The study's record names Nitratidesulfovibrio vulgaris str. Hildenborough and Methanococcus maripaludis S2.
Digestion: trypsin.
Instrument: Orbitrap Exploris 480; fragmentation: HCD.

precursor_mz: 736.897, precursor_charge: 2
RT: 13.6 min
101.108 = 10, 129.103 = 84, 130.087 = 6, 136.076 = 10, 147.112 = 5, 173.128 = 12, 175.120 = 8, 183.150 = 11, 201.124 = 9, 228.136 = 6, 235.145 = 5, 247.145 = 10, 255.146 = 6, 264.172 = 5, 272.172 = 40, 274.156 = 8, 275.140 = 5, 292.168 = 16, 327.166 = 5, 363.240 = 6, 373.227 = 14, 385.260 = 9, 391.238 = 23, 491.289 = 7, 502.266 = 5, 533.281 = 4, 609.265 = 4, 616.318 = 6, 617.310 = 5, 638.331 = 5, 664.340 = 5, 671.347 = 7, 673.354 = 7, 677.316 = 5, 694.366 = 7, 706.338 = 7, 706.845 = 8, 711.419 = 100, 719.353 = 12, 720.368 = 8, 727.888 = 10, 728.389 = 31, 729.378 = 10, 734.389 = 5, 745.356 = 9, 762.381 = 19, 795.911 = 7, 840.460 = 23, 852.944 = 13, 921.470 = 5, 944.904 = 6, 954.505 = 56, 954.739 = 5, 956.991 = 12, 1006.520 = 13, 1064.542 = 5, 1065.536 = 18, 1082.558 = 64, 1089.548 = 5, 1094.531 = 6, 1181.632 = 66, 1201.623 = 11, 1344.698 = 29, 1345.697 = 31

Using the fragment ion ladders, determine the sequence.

The precursor at m/z 736.897 with charge 2+ has a neutral mass of 1471.779 Da.

y ions read from the C-terminal end; the starting point is water plus a proton (19.018):
y1 175.120: +156.102 = R
y2 272.172: +97.052 = P
y3 385.260: +113.088 = L/I
y? 711.419: +326.159 = an unassigned stretch
y? 840.460: +129.041 = E
y? 954.505: +114.045 = N
y? 1082.558: +128.053 = Q
y? 1181.632: +99.074 = V
y? 1344.698: +163.066 = Y
Between the last y ion and the whole peptide (MH+): 128.09 = K

We read the b series from the N-terminus, starting from a proton (1.007):
b2 292.168: +291.161 = a gap, perhaps K + Y
b3 391.238: +99.070 = V
b? 762.381: +371.143 = an unassigned stretch
b? 1201.623: +439.242 = an unassigned stretch
From: last b ion; to: whole peptide (MH+ - H2O); difference: 253.15 = a gap, perhaps P + R

These singly charged ions give only part of the sequence: KYVQNE<326.159>LPR. L is written for L/I.

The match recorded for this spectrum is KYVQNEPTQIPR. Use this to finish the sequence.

326.159: PTQ, 326.159 by calculation
Whole peptide: calculated 1471.778 Da, measured 1471.779.

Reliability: 99%
Fragment annotation:
y6+ 711.419
y10+ 1181.632
y9+ 1082.558
y8+ 954.505
y2+ 272.172
y11+ isotope 1345.697
prec-NH3++ 728.389
y11+ 1344.698
y7+ 840.460
b3+ 391.238
b6+ 762.381
y9-NH3+ 1065.536
b2+ 292.168
b3-H2O+ 373.227
b10+ 1201.623
immonium Y 136.076
a1+ 101.108
prec-H2O++ 727.888
b6-NH3+ 745.356
y3+ 385.260
y1+ 175.120
b2-H2O+ 274.156
a3+ 363.240
y2-NH3+ 255.146
b5-NH3+ 616.318
internal VQ 228.136
b4-NH3+ 502.266
y9-H2O+ 1064.542
a2+ 264.172
b2-NH3+ 275.140
a6+ 734.389
internal PTQ 327.166
y11-NH3++ 664.340